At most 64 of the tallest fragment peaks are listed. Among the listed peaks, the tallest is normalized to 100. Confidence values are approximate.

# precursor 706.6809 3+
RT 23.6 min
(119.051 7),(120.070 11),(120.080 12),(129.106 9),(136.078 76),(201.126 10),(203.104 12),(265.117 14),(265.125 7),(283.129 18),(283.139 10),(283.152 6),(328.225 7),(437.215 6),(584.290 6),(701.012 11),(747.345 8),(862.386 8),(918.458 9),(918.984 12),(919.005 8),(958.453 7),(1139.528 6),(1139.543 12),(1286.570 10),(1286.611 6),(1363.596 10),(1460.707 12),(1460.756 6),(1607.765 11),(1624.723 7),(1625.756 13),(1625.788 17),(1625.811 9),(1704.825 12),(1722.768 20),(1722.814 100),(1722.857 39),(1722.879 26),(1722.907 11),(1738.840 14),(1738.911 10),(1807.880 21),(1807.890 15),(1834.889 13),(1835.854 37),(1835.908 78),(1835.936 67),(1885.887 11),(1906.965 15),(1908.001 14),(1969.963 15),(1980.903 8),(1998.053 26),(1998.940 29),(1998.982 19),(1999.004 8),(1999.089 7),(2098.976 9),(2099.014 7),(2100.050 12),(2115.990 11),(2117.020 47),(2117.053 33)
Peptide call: PPGGQFYNSKRIDFDLYT
Assignment confidence: 90%
Runners-up: n/a
Calculated mass: 2117.0218 Da | Precursor error: -0.4 ppm | Intensity explained: 35% | Organism: Homo sapiens | Precursor neutral mass: 2117.021 Da | Order taken from the database: P1-Q5, N8-D13
Peaks accounted for:
imm. F 120.080
imm. Y 136.078
y2-H2O 265.117
y2 283.129
b5 437.215
b6 584.290
prec-NH3³⁺ 701.012
b7 747.345
b16²⁺ 918.458
b13 1460.707
b14 1607.765
b15-H2O 1704.825
b15 1722.814
b16 1835.908
b17 1998.982

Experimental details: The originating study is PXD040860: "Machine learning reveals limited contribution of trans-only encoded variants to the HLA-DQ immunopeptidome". The sample comes from Homo sapiens. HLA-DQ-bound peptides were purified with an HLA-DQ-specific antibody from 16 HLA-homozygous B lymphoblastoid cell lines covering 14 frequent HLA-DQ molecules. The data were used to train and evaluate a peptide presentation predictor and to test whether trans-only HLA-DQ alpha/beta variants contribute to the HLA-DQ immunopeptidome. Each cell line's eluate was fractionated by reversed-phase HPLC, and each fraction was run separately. Sample conditions: run type: fraction series; strain: IHW09072; material: HLA-homozygous B lymphoblastoid cells; medium: RPMI with 15% fetal bovine serum and sodium pyruvate; extract: HLA-DQ-bound peptides (SPVL3 antibody affinity eluate); fraction: RP-HPLC fraction 23. These peptides were analyzed without prior protease digestion. Data acquired on TripleTOF 5600.